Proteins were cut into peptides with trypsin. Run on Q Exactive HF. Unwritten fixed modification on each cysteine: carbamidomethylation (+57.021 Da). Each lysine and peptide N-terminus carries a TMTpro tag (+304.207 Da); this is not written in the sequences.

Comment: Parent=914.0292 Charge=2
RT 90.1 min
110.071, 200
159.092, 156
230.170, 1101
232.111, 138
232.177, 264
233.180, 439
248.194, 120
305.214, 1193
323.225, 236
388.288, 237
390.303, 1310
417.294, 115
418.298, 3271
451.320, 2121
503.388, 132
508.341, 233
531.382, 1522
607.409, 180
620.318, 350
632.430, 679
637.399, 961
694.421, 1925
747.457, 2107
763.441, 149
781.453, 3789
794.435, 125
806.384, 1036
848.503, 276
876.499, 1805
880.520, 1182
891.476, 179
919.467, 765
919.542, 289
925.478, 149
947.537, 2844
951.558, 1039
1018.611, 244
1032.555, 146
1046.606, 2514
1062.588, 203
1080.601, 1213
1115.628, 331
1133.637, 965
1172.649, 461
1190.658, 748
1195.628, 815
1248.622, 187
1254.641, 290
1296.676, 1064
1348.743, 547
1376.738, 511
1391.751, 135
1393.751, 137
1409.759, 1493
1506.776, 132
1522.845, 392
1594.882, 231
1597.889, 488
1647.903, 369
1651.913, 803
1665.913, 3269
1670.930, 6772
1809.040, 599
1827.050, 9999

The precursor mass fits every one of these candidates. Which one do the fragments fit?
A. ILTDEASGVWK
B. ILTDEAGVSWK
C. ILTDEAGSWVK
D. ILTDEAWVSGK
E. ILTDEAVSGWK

Answer: E

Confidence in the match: 99%
Ion assignments:
mz,ion
451.320,y1 +K
637.399,y2 +W
694.421,y3 +G
781.453,y4 +S
880.520,y5 +V
951.558,y6 +A
1080.601,y7 +E
1195.628,y8 +D
1296.676,y9 +T
1409.759,y10 +L
418.298,b1 +I
531.382,b2 +L
632.430,b3 +T
747.457,b4 +D
876.499,b5 +E
947.537,b6 +A
1046.606,b7 +V
1133.637,b8 +S
1190.658,b9 +G
1376.738,b10 +W
763.441,y4-H2O
1062.588,y7-H2O
1391.751,y10-H2O
1115.628,b8-H2O
1172.649,b9-H2O
390.303,a1
503.388,a2
848.503,a5
919.542,a6
1018.611,a7
1348.743,a10
1827.050,precursor
159.092,Imm-W
305.214,tag ion